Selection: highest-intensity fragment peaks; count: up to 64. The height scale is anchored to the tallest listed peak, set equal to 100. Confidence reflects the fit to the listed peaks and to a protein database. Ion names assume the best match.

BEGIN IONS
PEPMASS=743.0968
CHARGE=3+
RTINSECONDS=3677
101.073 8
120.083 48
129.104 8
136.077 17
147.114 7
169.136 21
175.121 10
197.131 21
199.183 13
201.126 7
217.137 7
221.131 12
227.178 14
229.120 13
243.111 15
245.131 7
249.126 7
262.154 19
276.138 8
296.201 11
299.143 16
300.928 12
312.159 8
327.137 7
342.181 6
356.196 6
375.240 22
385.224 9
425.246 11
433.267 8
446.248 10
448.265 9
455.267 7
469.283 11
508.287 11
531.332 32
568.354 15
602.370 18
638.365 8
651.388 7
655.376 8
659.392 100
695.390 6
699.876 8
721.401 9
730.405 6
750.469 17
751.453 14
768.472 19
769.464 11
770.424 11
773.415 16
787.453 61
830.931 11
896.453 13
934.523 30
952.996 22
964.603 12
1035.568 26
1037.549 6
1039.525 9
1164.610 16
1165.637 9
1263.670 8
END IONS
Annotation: 175.121 = y1+; 262.154 = y2+; 375.240 = y3+; 531.332 = y5+; 602.370 = y6+; 659.392 = y7+; 787.453 = y8+; 934.523 = y9+; 1035.568 = y10+; 1164.610 = y11+; 730.405 = y14++; 227.178 = b2+; 469.283 = b4+; 568.354 = b5+; 768.472 = b7+; 964.603 = b9+; 245.131 = y2-NH3+; 770.424 = y8-NH3+; 385.224 = y8-H2O++; 721.401 = y14-H2O++; 638.365 = b6-NH3+; 199.183 = a2+; 169.136 = internal PV-CO; 197.131 = internal PV; 201.126 = internal SL; 221.131 = internal TF-CO; 229.120 = internal VE; 243.111 = internal NQ; 249.126 = internal TF; 276.138 = internal FQ; 296.201 = internal PVV; 342.181 = internal NQV; 356.196 = internal LNQ; 425.246 = internal PVVE; 455.267 = internal LNQV; 101.073 = immonium Q; 120.083 = immonium F
Candidate peptides:
1) LLNQVSLPVVETFQGAGVISR [99%]
Modified residues: none | Molecular formula: C100H167N27O30 | Error: +14.1 ppm | Explained intensity: 70% | Cleavages seen: 15 of 20 | Measured neutral mass: 2226.269 Da | Order taken from the database: N3-Q4, S6-L7, P8-V9, G17-V18

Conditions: Sample details: material: bacterial cells; medium: meat simulation medium; time: exponential growth phase. Digestion protease: trypsin. The mass spectrometer used was Q Exactive HF-X, with HCD as the fragmentation method.